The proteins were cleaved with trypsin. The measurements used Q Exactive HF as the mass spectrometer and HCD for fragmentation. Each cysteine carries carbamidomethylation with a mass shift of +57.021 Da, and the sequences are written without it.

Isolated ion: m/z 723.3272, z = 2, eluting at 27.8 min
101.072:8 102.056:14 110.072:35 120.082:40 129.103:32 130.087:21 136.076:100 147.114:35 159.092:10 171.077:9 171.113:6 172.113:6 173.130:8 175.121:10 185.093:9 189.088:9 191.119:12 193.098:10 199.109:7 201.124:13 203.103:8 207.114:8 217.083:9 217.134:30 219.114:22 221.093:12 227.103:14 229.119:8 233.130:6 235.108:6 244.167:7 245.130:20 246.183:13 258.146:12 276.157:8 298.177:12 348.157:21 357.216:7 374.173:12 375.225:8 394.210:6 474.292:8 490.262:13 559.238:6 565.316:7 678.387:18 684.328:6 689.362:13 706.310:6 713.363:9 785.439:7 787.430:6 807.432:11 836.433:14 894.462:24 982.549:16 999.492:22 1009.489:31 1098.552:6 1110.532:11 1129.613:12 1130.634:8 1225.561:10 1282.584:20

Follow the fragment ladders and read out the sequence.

The neutral mass of the precursor (m/z 723.3272, 2+) is 1444.640 Da.

y ions, from the C-terminus, starting at water plus a proton (19.018):
y1 147.114: +128.096 = K
y2 246.183: +99.069 = V
y3 375.225: +129.042 = E
y4 474.292: +99.067 = V
y6 678.387: +204.095 = perhaps F + G (order unknown)
y7 807.432: +129.045 = E
y8 894.462: +87.030 = S
y9 1009.489: +115.027 = D
y10 1110.532: +101.043 = T
y11 1225.561: +115.029 = perhaps D
y12 1282.584: +57.023 = G
Whole peptide (MH+) minus the last y ion: 163.06 = Y

Reading, N- to C-terminus: YG[gap 115.029]TDSE[gap 204.095]VEVK (unresolved stretches are given as masses).

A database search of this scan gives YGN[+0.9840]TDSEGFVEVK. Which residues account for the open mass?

Gap 115.029 -> N[+0.9840] (115.027)
Gap 204.095 -> GF (204.090)
Its calculated mass is 1444.636 Da, and the precursor gives 1444.640.

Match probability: 99%
Fragment assignments:
102.056 → imm(E)
120.082 → imm(F)
129.103 → y1-H2O
130.087 → y1-NH3
136.076 → imm(Y)
147.114 → y1
189.088 → internal N[+0.9840]T-CO
193.098 → a2
201.124 → internal VE-CO
217.083 → internal N[+0.9840]T
221.093 → b2
229.119 → internal VE
246.183 → y2
357.216 → y3-H2O
375.225 → y3
474.292 → y4
678.387 → y6
807.432 → y7
894.462 → y8
1009.489 → y9
1110.532 → y10
1225.561 → y11
1282.584 → y12